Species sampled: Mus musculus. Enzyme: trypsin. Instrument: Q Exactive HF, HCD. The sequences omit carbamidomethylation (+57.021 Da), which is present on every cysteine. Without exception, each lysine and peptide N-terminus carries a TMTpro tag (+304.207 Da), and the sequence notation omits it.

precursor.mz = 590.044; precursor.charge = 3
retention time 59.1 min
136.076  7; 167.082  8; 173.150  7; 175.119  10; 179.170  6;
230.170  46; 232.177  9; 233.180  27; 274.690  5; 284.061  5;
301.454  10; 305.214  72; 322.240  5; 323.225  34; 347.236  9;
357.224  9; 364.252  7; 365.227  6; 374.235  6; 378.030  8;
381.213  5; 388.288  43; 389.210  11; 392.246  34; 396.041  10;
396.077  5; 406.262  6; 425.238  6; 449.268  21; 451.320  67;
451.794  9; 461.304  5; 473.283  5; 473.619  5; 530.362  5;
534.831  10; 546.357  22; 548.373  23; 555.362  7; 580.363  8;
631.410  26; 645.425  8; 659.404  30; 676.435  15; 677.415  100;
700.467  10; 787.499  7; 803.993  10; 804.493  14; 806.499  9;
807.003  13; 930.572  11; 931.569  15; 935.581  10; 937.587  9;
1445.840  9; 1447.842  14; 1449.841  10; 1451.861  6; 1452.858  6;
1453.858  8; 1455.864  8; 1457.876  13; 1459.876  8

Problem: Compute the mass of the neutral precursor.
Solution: Evaluating 3 × (m/z − 1.00728) gives 1767.110 Da.

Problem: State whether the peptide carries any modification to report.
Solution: Negative.

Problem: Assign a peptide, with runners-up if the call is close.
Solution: SGPIKPEK
Estimated confidence: 99%

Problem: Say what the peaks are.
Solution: 305.214: whole tag; 364.252: a1; 392.246: b1; 449.268: b2; 451.320: y1; 546.357: b5++; 555.362: y4++; 580.363: y2; 631.410: a4; 659.404: b4; 677.415: y3; 700.467: int. GPIK